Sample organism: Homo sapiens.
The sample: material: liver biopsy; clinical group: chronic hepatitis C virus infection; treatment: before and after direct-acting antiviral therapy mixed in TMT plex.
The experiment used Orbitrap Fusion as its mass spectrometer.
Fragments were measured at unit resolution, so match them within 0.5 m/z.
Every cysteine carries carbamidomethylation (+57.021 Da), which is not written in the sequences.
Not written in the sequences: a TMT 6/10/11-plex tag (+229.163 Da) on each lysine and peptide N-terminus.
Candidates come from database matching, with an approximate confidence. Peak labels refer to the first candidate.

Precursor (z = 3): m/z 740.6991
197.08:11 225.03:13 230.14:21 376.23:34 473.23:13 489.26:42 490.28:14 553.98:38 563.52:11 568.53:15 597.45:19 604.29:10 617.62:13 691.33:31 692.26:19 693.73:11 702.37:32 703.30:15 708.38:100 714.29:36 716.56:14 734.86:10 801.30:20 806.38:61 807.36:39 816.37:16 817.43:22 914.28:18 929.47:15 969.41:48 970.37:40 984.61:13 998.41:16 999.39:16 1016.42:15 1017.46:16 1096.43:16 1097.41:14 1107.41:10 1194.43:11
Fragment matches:
* 376.23 = y1+
* 489.26 = y2+
* 604.29 = y3+
* 691.33 = y4+
* 806.38 = y5+
* 969.41 = y6+
* 553.98 = y7++
* 597.45 = y8++
* 801.30 = b5+
* 914.28 = b6+
* 473.23 = b3-H3PO4+
* 816.37 = b6-H3PO4+
* 929.47 = b7-H3PO4+
* 1016.42 = b8-H3PO4+
* 1096.43 = b8-H2O+
* 716.56 = b11-H3PO4++
* 817.43 = b13-H3PO4++
* 708.38 = precursor-H3PO4+++
* 734.86 = precursor-H2O+++
* 490.28 = y2+ isotope
* 807.36 = y5+ isotope
Call: S[Phospho]SSTELLSHYDSDIK
Posterior probability: 40%
Competing matches: SSS[Phospho]TELLSHYDSDIK - 30%; SS[Phospho]STELLSHYDSDIK - 20%; SSST[Phospho]ELLSHYDSDIK - 5%
Too few site-determining ions to place the modification firmly.
Taxon: Homo sapiens | Observed mass: 2219.075 Da